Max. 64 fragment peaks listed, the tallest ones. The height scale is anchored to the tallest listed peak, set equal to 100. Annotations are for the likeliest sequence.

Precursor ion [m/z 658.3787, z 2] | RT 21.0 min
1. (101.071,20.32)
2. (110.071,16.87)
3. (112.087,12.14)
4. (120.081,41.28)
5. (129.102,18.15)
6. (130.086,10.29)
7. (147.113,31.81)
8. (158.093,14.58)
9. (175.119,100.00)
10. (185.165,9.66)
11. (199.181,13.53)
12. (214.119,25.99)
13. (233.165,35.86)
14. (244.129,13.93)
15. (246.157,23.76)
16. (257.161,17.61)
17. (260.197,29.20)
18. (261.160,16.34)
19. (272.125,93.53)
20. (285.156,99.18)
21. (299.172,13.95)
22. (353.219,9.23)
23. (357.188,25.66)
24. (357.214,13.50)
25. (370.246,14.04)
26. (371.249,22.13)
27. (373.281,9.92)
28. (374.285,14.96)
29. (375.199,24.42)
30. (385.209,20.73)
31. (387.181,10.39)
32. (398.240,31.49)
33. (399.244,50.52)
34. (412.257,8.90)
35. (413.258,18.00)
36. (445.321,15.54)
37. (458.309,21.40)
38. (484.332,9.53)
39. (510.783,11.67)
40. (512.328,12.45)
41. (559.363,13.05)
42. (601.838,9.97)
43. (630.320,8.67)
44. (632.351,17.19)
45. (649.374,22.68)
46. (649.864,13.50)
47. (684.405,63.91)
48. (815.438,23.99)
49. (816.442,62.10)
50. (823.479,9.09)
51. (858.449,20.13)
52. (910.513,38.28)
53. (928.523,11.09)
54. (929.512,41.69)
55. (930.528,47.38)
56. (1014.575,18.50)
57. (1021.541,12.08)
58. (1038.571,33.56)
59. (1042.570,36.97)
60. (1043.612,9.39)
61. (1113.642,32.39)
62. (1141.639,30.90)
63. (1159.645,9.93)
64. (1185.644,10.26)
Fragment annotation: 175.119 y1, 458.309 y4, 684.405 y6, 601.838 y10++, 261.160 b2, 632.351 b5, 858.449 b7, 1042.570 b9, 1141.639 b10, 158.093 y1-NH3, 257.161 y2-NH3, 370.246 y3-NH3, 823.479 y7-NH3, 910.513 y8-NH3, 1038.571 y9-NH3, 1185.644 y10-NH3, 233.165 a2, 1014.575 a9, 1113.642 a10, 649.374 prec-H2O++, 649.864 prec-NH3++, 101.071 Q immonium, 112.087 R-NH3 immonium, 120.081 F immonium
Proposed sequence: LFQSRPEAIVR
Reliability: firm, 99%
Alternative assignments: none
Modified residues: none; Chemical formula: C59H98N18O16; Intensity explained: 41%; Peptide ends: one end was not made by the enzyme

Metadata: The sample was digested using trypsin. Fragmentation was done with HCD.